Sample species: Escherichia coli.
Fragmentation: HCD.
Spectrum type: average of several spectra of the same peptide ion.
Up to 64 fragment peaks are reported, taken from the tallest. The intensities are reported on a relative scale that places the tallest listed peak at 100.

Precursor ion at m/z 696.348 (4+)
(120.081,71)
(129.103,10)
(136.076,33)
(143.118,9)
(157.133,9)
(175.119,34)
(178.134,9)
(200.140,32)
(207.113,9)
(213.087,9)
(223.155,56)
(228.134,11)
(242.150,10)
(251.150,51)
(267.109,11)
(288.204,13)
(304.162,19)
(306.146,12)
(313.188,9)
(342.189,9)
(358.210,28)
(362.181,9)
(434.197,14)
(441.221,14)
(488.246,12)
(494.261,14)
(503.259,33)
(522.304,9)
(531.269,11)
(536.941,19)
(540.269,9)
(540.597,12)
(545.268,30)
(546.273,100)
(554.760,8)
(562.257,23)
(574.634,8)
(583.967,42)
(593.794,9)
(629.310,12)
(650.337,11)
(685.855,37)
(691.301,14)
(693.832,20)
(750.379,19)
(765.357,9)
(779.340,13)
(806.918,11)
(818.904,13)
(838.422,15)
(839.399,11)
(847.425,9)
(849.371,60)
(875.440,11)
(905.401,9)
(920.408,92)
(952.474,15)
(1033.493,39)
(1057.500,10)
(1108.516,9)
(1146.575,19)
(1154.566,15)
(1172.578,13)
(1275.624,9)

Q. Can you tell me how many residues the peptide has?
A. It has 26 residues.

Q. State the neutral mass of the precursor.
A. 2781.363 Da = 4 × (m/z − 1.00728).

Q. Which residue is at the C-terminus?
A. R, arginine.

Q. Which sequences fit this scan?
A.
* HITGLMANHNPLAHELIAASEQSGDR | confident, 99%

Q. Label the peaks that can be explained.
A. 546.273 b15^3, 920.408 y9, 849.371 y8, 223.155 a2, 251.150 b2, 583.967 b16^3, 1033.493 y10, 685.855 b13^2, 175.119 y1, 503.259 b14^3, 545.268 b10^2, 562.257 y5, 1146.575 y11, 838.422 b8, 691.301 y6, 434.197 y4, 818.904 b15^2, 488.246 b9^2, 629.310 y12-H2O^2, 875.440 b16^2, 650.337 b12^2, 267.109 internal HE, 593.794 b11^2, 522.304 b5, 847.425 y16^2, 1275.624 y12

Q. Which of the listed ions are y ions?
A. y1, y4, y5, y6, y8, y9, y10, y11, y12 and y16.

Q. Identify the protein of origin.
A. Cytosol aminopeptidase (pepA, P68767), residues 391 to 416.

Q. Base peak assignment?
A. m/z 546.273 corresponds to b15^3, i.e. the first 15 residues (HITGLMANHNPLAHE), charge 3+.